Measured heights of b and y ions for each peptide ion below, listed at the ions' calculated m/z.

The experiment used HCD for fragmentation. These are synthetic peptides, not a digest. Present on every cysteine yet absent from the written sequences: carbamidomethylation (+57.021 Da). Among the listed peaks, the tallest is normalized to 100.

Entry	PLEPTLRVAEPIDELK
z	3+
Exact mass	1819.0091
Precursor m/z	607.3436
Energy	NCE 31
         M/Z    Intensity   assignment
     147.113           14           y1
     211.144           40           b2
     260.197           17           y2
     340.187           23           b3
     357.705            2         y6^2
     389.239            6           y3
     404.240            1         b7^2
     489.293            1         b9^2
     504.266            5           y4
     553.814            3        b10^2
     602.340            4        b11^2
     641.872            2        y11^2
     692.396            3        y12^2
     714.403           12           y6
     716.396            5        b13^2
     740.922          100        y13^2
     780.917            3        b14^2
     805.443           70        y14^2
     843.446            2           y7
     861.985           52        y15^2
     914.483            2           y8
     977.578            5           b9
    1013.551            1           y9
    1106.620            6          b10

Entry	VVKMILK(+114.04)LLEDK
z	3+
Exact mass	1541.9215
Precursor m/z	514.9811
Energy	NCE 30
         M/Z    Intensity   assignment
     147.113           19           y1
     199.144            5           b2
     262.140           35           y2
     327.239           11           b3
     391.182           36           y3
     430.248           13         y6^2
     458.280           34           b4
     463.796            4         b7^2
     486.790           19         y7^2
     504.266           62           y4
     571.364           58           b5
     608.852            4         y9^2
     617.350          100           y5
     684.448           36           b6
     859.488           43           y6
     926.586           10           b7
     972.572           17           y7
    1085.656            6           y8
    1216.697            4           y9

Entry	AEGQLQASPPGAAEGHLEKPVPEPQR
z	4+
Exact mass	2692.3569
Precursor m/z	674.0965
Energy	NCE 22
         M/Z    Intensity   assignment
     201.087            7           b2
     258.108            1           b3
     313.666            5         y5^2
     386.167           11           b4
     400.230            3           y3
     411.727            1         y7^2
     499.251           16           b5
     604.651            3        y17^3
     626.326           10           y5
     627.310           14           b6
     637.002          100        y18^3
     666.013           49        y19^3
     689.692           27        y20^3
     690.020           35        b21^3
     693.878            2        y12^2
     698.347           10           b7
     732.378           25        y21^3
     758.399            4        y13^2
     765.385            2        b23^3
     770.073           17        y22^3
     785.379            9           b8
     793.918            2        y14^2
     822.447            2           y7
     831.766            4        y24^3
     857.947            3        y16^2
     906.474           14        y17^2
     955.000           11        y18^2
     998.516            4        y19^2
    1034.035            4        y20^2
    1034.526            7        b21^2